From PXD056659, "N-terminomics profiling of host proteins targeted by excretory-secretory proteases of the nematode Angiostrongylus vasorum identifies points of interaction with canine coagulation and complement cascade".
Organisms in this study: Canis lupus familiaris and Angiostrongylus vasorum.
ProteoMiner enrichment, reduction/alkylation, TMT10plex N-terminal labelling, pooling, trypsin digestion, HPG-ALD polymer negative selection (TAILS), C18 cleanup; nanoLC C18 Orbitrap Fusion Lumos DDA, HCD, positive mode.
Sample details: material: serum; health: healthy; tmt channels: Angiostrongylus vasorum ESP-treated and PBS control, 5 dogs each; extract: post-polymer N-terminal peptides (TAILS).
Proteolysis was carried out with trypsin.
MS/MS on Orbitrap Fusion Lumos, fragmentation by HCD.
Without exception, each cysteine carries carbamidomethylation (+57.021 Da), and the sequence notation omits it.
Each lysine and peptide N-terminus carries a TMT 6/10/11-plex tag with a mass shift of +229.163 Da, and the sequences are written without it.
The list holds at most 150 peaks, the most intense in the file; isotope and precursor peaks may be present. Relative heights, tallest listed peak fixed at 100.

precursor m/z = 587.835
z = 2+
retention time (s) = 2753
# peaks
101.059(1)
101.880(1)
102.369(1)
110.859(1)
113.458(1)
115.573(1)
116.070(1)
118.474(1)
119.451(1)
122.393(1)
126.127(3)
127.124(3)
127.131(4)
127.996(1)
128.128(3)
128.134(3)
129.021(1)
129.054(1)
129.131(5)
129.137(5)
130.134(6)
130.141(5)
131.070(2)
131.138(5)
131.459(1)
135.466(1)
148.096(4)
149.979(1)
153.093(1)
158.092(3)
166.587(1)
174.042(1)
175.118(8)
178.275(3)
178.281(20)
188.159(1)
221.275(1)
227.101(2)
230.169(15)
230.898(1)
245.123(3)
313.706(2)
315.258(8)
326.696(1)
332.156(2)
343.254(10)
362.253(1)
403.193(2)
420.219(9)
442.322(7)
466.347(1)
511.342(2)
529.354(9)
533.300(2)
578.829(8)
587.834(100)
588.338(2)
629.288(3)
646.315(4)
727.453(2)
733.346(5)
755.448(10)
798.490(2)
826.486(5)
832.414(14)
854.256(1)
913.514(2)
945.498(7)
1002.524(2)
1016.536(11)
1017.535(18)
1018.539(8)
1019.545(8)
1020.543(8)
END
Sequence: LVSPEASSR
Confidence: very strong
Other contenders: -
PTMs: only the fixed ones; Share of listed intensity explained: 70%; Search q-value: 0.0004; Observed mass: 1173.655 Da; Termini: one end was not made by the enzyme; Residues the ladder does not order: P4-E5
Peak labels:
175.118  y1 +R
420.219  y4 +ASS
646.315  y6 +PE
733.346  y7 +S
832.414  y8 +V
343.254  b1 +L
442.322  b2 +V
529.354  b3 +S
755.448  b5 +PE
826.486  b6 +A
913.514  b7 +S
158.092  y1-NH3
245.123  y2-NH3
332.156  y3-NH3
403.193  y4-NH3
629.288  y6-NH3
511.342  b3-H2O
315.258  a1
727.453  a5
798.490  a6
578.829  precursor-H2O++
587.834  precursor++
227.101  int PE
230.169  whole tag
126.127  reporter ion
127.124  reporter ion
127.131  reporter ion
128.128  reporter ion
128.134  reporter ion
129.131  reporter ion
129.137  reporter ion
130.134  reporter ion
130.141  reporter ion
131.138  reporter ion
588.338  precursor++ M+1